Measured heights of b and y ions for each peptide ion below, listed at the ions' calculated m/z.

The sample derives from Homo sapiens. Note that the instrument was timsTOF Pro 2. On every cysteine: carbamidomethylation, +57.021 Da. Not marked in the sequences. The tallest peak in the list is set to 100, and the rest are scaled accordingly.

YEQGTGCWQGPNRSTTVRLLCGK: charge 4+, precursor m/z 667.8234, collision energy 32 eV
[293.1132, 89.3%] (b2)
[364.1649, 14.5%] (y3)
[421.1718, 41.0%] (b3)
[473.7787, 15.9%] (y8++)
[477.2490, 18.6%] (y4)
[478.1932, 100.0%] (b4)
[579.2409, 30.3%] (b5)
[702.8906, 42.1%] (y12++)
[746.4341, 15.2%] (y6)
[751.4170, 22.4%] (y13++)
[779.9277, 44.8%] (y14++)
[796.2930, 12.1%] (b7)
[843.9570, 27.9%] (y15++)
[936.9967, 32.1%] (y16++)
[946.5502, 35.5%] (y8)
[1017.0120, 47.2%] (y17++)
[1039.9767, 24.8%] (b18++)
[1045.5227, 69.3%] (y18++)
[1047.5979, 16.9%] (y9)
[1096.0466, 22.4%] (y19++)
[1096.5187, 29.0%] (b19++)
[1124.5574, 22.1%] (y20++)
[1134.6300, 23.4%] (y10)

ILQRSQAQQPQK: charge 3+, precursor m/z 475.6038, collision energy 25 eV
[372.2242, 50.0%] (y3)
[399.2350, 52.2%] (b7++)
[500.2827, 14.9%] (y4)
[527.2936, 50.4%] (b9++)
[535.7887, 48.7%] (y9++)
[599.8180, 100.0%] (y10++)
[628.3413, 54.1%] (y5)
[656.3600, 88.3%] (y11++)
[699.3784, 34.2%] (y6)
[726.4257, 8.1%] (b6)
[797.4628, 18.0%] (b7)
[914.4690, 19.8%] (y8)
[925.5214, 35.1%] (b8)

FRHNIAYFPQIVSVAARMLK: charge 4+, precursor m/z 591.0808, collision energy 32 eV
[260.1969, 17.7%] (y2)
[278.1429, 100.0%] (b4++)
[309.6914, 57.1%] (y5++)
[334.6850, 55.9%] (b5++)
[370.2036, 68.0%] (b6++)
[391.2374, 33.3%] (y3)
[394.7442, 65.4%] (y7++)
[438.2602, 39.4%] (y8++)
[441.2357, 32.9%] (b3)
[451.7352, 96.1%] (b7++)
[487.7944, 47.2%] (y9++)
[525.2694, 61.9%] (b8++)
[544.3364, 53.2%] (y10++)
[547.3384, 45.0%] (y4)
[555.2786, 73.6%] (b4)
[573.7958, 55.0%] (b9++)
[608.3657, 60.6%] (y11++)
[618.3755, 52.4%] (y5)
[637.8251, 61.0%] (b10++)
[656.8921, 94.8%] (y12++)
[668.3627, 33.3%] (b5)
[689.4127, 58.0%] (y6)
[694.3671, 36.8%] (b11++)
[730.4263, 65.4%] (y13++)
[739.3998, 83.5%] (b6)
[743.9013, 44.6%] (b12++)
[788.4811, 30.7%] (y7)
[811.9580, 36.8%] (y14++)
[847.4766, 48.5%] (y15++)
[875.5131, 50.6%] (y8)
[902.4631, 56.3%] (b7)
[974.5815, 20.3%] (y9)
[1049.5316, 48.0%] (b8)
[1087.6656, 31.6%] (y10)
[1274.6429, 35.1%] (b10)
[1312.7770, 15.6%] (y12)

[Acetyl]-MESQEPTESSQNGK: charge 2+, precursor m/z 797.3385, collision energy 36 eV
[303.1009, 100.0%] (b2)
[390.1329, 72.7%] (b3)
[446.2358, 14.4%] (y4)
[518.1915, 33.3%] (b4)
[533.2678, 36.8%] (y5)
[620.2998, 52.2%] (y6)
[647.2341, 41.8%] (b5)
[749.3424, 60.7%] (y7)
[845.3345, 29.3%] (b7)
[947.4429, 70.2%] (y9)
[1076.4855, 32.3%] (y10)
[1291.5760, 17.9%] (y12)

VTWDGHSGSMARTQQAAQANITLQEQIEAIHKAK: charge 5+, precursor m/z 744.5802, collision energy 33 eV
[483.3038, 61.8%] (y4)
[559.2511, 50.0%] (b5)
[647.8593, 61.3%] (y11++)
[667.4250, 100.0%] (y6)
[704.4014, 37.6%] (y12++)
[754.9252, 54.3%] (y13++)
[757.8439, 46.8%] (b14++)
[796.4676, 75.8%] (y7)
[811.4672, 46.2%] (y14++)
[868.4887, 46.2%] (y15++)
[892.9103, 41.9%] (b17++)
[904.0073, 73.1%] (y16++)
[927.3955, 31.2%] (b9)
[1049.4796, 57.5%] (b20++)
[1166.6528, 30.1%] (y10)
[1295.7067, 25.8%] (y23++)

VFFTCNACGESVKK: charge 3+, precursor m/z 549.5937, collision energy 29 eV
[247.1441, 48.9%] (b2)
[394.2125, 23.3%] (b3)
[461.3082, 42.6%] (y4)
[576.7604, 56.5%] (y10++)
[590.3508, 35.9%] (y5)
[627.2843, 60.1%] (y11++)
[647.3723, 78.0%] (y6)
[700.8185, 100.0%] (y12++)
[769.3338, 24.2%] (b6)
[774.3527, 64.6%] (y13++)
[807.4029, 56.9%] (y7)
[878.4400, 35.0%] (y8)
[992.4830, 50.7%] (y9)
[1152.5135, 40.8%] (y10)
[1273.4977, 26.0%] (b11)

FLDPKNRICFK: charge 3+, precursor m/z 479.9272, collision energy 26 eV
[261.1598, 7.6%] (b2)
[376.1867, 8.4%] (b3)
[419.2236, 14.4%] (y6++)
[436.2429, 7.8%] (b7++)
[454.2119, 17.4%] (y3)
[483.2711, 17.6%] (y7++)
[531.7975, 100.0%] (y8++)
[567.2960, 9.6%] (y4)
[589.3110, 64.7%] (y9++)
[645.8530, 44.1%] (y10++)
[646.3344, 17.7%] (b10++)
[837.4399, 14.1%] (y6)
[965.5349, 8.5%] (y7)
[1062.5876, 14.1%] (y8)

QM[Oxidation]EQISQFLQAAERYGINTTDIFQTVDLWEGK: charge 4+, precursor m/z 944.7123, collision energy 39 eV
[519.2562, 100.0%] (y4)
[538.2745, 33.3%] (y9++)
[611.8088, 51.4%] (y10++)
[632.3402, 21.6%] (y5)
[646.2865, 36.5%] (b5)
[668.3508, 41.0%] (y11++)
[725.8643, 54.9%] (y12++)
[733.3185, 38.7%] (b6)
[747.3672, 60.8%] (y6)
[776.3881, 54.9%] (y13++)
[838.9067, 73.9%] (b14++)
[846.4356, 54.1%] (y7)
[861.3771, 22.1%] (b7)
[883.9334, 68.0%] (y15++)
[920.4384, 44.1%] (b15++)
[947.4833, 51.8%] (y8)
[948.9491, 43.7%] (b16++)
[1005.4911, 76.1%] (b17++)
[1008.4455, 44.6%] (b8)
[1050.5178, 13.5%] (y18++)
[1062.5126, 36.9%] (b18++)
[1075.5419, 31.5%] (y9)
[1113.0364, 46.4%] (b19++)
[1121.5295, 35.1%] (b9)
[1128.5684, 35.1%] (y19++)
[1163.5603, 55.9%] (b20++)
[1221.0737, 28.8%] (b21++)
[1222.6102, 30.2%] (y10)
[1228.6083, 51.4%] (y21++)
[1277.6157, 21.6%] (b22++)
[1320.6252, 36.9%] (b11)
[1328.1561, 27.5%] (y23++)
[1351.1499, 14.4%] (b23++)
[1384.6981, 24.3%] (y24++)
[1450.7213, 27.0%] (y12)
[1551.7689, 28.8%] (y13)

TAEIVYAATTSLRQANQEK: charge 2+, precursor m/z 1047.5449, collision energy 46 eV
[404.2140, 79.8%] (y3)
[514.2872, 100.0%] (b5)
[518.2569, 91.7%] (y4)
[920.4724, 47.7%] (b9)
[1346.7023, 64.2%] (y12)
[1576.8330, 56.9%] (b15)
[1580.8027, 44.9%] (y14)

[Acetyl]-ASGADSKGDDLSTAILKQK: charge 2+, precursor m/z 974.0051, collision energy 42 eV
[329.1456, 39.6%] (b4)
[516.3504, 23.1%] (y4)
[716.3210, 83.6%] (b8)
[801.5193, 66.4%] (y7)
[888.5513, 17.9%] (y8)
[946.3748, 36.6%] (b10)
[1001.6354, 45.5%] (y9)
[1116.6624, 53.0%] (y10)
[1146.4910, 45.5%] (b12)
[1288.7107, 100.0%] (y12)
[1431.6598, 40.3%] (b15)

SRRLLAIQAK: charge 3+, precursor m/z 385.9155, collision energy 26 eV
[313.7085, 10.8%] (b5++)
[346.2085, 32.5%] (y3)
[349.2270, 55.6%] (b6++)
[405.7690, 100.0%] (b7++)
[456.8031, 42.6%] (y8++)
[459.2926, 29.6%] (y4)
[469.7983, 37.5%] (b8++)
[505.3169, 10.8%] (b9++)
[530.3297, 34.7%] (y5)
[626.4097, 16.6%] (b5)
[643.4138, 30.3%] (y6)
[697.4468, 35.7%] (b6)
[810.5308, 29.6%] (b7)
[938.5894, 15.5%] (b8)